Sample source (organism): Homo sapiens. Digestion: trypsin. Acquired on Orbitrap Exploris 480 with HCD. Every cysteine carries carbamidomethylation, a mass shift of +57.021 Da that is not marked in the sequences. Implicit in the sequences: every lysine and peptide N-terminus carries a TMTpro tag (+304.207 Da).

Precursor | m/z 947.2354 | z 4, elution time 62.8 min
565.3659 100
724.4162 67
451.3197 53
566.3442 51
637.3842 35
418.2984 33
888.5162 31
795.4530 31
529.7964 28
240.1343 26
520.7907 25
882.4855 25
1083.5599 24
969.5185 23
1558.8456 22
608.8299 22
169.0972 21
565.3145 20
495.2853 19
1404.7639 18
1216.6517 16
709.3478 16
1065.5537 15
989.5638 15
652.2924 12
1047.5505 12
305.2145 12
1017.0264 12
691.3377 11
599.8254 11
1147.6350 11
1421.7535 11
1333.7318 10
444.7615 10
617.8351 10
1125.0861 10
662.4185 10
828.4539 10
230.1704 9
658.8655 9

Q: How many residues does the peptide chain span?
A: Peptide length = 33 residues.

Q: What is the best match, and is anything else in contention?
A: IFPPETSASVAAT(ph)PPPSTASAPAAVNSSASADK
Estimated probability: 95%

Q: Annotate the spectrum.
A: 565.3659 is b2 | 724.4162 is y4 | 451.3197 is y1 | 566.3442 is y2 | 637.3842 is y3 | 418.2984 is b1 | 888.5162 is b5 | 795.4530 is y5 | 240.1343 is internal-APA | 882.4855 is y6 | 1083.5599 is y8 | 969.5185 is y7 | 1558.8456 is b13-98 | 169.0972 is internal-AP | 1404.7639 is b11 | 1216.6517 is b9-18 | 1065.5537 is y20^2 | 989.5638 is b6 | 305.2145 is cleaved tag | 1017.0264 is y19^2 | 1147.6350 is b8 | 1421.7535 is y12 | 1333.7318 is b10 | 662.4185 is b3

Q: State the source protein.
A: Poly [ADP-ribose] polymerase 1 (PARP1, P09874), residues 356 to 388.

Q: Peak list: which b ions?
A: b1, b2, b3, b5, b6, b8, b10 and b11.